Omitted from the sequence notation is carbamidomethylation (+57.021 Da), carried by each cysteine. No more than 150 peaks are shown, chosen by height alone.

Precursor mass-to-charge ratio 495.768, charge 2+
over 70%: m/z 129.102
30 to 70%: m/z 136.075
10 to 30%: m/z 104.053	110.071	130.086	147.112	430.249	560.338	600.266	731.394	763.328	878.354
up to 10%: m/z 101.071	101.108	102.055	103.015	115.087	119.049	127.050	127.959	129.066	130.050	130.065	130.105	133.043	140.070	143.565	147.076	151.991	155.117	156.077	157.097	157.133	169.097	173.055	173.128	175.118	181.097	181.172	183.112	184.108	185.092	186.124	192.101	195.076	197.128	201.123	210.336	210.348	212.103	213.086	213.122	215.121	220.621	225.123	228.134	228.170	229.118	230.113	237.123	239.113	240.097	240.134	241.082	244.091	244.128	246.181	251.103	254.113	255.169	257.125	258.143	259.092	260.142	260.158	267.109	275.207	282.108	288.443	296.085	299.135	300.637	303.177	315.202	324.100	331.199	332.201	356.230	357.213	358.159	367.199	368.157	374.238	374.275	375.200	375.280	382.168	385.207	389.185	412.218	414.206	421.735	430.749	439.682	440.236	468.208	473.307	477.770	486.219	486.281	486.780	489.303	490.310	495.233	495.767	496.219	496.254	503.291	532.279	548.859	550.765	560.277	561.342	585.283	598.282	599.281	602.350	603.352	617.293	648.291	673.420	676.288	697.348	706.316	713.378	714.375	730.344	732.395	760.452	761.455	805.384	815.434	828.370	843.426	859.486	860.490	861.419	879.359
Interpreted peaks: 101.071 Imm-Q | 101.108 Imm-K | 102.055 Imm-E | 104.053 Imm-M | 129.102 y1-H2O | 130.086 y1-NH3 | 147.112 y1 | 228.170 y2-H2O | 246.181 y2 | 251.103 b4-NH3++ | 260.142 b2 | 300.637 b5-NH3++ | 356.230 y3-H2O | 357.213 y3-NH3 | 358.159 internal-EEV | 374.238 y3 | 389.185 b3 | 421.735 y7-NH3++ | 430.249 y7++ | 430.749 y7++ 13C | 473.307 y4 | 486.219 internal-EEVQ | 495.767 precursor++ | 600.266 b5-NH3 | 602.350 y5 | 603.352 y5 13C | 617.293 b5 | 713.378 y6-H2O | 731.394 y6 | 732.395 y6 13C | 859.486 y7 | 860.490 y7 13C
Putative peptide: MKEEVQVK
Confidence: very strong
Could also be: n/a
Molecular formula: C42H75N11O14S; Calculated mass: 989.5216 Da; Backbone bonds with an ion: 7 of 7; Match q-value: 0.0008; Precursor neutral mass: 989.521 Da; Stretches of unproven order: none

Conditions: The sample was prepared from Actinia fragacea. Recorded for this sample: extract: SDT buffer protein extract, trypsin digest. Proteolytic enzyme: trypsin. Which instrument? Q Exactive HF.